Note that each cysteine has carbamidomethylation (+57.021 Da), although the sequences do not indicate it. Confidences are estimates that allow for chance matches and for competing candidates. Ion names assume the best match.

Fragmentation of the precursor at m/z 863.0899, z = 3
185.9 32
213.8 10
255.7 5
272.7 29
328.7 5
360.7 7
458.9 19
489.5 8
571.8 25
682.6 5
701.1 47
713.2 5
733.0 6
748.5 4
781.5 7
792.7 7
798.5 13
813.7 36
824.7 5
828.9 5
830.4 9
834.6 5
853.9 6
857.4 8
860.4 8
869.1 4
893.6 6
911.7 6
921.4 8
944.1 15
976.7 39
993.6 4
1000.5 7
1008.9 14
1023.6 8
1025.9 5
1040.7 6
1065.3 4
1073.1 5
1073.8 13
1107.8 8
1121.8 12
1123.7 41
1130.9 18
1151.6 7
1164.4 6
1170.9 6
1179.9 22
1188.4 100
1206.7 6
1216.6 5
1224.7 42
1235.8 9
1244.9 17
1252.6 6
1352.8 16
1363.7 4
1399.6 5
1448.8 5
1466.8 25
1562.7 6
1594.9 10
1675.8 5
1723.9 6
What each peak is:
m/z 813.7: y(7)
m/z 976.7: y(8) +Y
m/z 1123.7: y(9) +F
m/z 1224.7: y(10) +T
m/z 1352.8: y(11) +K
m/z 1466.8: y(12) +N
m/z 1594.9: y(13) +K
m/z 1723.9: y(14) +E
m/z 944.1: y(15)²⁺ +Y
m/z 1008.9: y(16)²⁺ +E
m/z 1073.1: y(17)²⁺ +E
m/z 1130.9: y(18)²⁺ +D
m/z 1188.4: y(19)²⁺ +D
m/z 792.7: y(19)³⁺
m/z 1244.9: y(20)²⁺ +I
m/z 830.4: y(20)³⁺
m/z 993.6: b(8)
m/z 1363.7: b(11) +KNK
m/z 733.0: b(12)²⁺ +T
m/z 1206.7: y(10)-H2O
m/z 1448.8: y(12)-H2O
m/z 1121.8: b(9) or y(18)-H2O²⁺
m/z 1235.8: b(10) or y(20)-H2O²⁺
m/z 857.4: parent-H2O³⁺
Peptide: VIDDEEYEKNKTFYIEIGEPR
Estimated confidence: confident
Next best: none found
Explained intensity: 53%
Cleavages seen: 14 of 20
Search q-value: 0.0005
Protein's organism: Pogona vitticeps

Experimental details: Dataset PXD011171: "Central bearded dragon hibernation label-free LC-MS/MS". The sample is from Pogona vitticeps. Digestion of the proteins employed trypsin. The instrument used was Orbitrap Fusion Lumos. Fragment masses are of low resolution, good to about 0.5 m/z.